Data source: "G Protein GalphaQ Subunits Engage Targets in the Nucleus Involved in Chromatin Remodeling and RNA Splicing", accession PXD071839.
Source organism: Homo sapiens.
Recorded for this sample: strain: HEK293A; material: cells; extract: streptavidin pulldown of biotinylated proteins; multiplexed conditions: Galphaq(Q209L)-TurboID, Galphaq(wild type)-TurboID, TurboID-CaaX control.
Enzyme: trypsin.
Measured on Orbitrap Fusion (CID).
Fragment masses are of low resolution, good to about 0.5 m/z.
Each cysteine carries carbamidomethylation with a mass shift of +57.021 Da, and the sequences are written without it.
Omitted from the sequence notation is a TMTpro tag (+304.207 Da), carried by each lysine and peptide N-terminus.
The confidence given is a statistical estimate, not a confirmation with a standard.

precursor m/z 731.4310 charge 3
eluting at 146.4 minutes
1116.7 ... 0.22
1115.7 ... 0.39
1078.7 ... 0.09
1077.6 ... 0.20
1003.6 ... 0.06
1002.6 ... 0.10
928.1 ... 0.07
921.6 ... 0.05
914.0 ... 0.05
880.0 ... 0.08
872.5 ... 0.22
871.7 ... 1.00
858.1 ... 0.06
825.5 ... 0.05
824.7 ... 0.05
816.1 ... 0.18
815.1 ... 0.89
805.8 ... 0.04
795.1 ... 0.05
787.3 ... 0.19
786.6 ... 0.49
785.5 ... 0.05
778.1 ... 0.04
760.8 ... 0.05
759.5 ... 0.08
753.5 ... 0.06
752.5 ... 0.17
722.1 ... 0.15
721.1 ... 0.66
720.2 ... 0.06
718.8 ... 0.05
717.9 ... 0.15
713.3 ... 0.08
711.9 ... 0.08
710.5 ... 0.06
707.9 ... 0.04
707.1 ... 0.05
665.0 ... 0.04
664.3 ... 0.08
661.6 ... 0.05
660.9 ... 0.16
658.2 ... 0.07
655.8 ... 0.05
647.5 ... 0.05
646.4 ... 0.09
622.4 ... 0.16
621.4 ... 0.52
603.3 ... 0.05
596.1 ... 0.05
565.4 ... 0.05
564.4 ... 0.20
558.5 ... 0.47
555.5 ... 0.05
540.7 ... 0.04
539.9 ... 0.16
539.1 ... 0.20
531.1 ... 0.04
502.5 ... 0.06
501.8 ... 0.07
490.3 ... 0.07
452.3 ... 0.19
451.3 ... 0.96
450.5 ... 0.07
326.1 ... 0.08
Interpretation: EVIIDQLPDLMGLK 0.99
Mass error: -3.3 ppm
Explained intensity: 70%
Cleavages seen: 10 of 13
Protein: Low-density lipoprotein receptor-related protein 6 (LRP6, O75581)
Residues the ladder does not order: V2-I3, D5-Q6, P8-D9
Fragment annotation:
y1 451.3
y2 564.4
y3 621.4
y4 752.5
y7 1077.6
y10(2+) 717.9
y13(2+) 880.0
b3 646.4
b4 759.5
b6 1002.6
b7 1115.7
b7(2+) 558.5
b9(2+) 664.3
b10(2+) 721.1
b11(2+) 786.6
b12(2+) 815.1
b13(2+) 871.7
y1 isotope 452.3
y2 isotope 565.4
y3 isotope 622.4
y4 isotope 753.5
b6 isotope 1003.6
y7 isotope 1078.7
b7 isotope 1116.7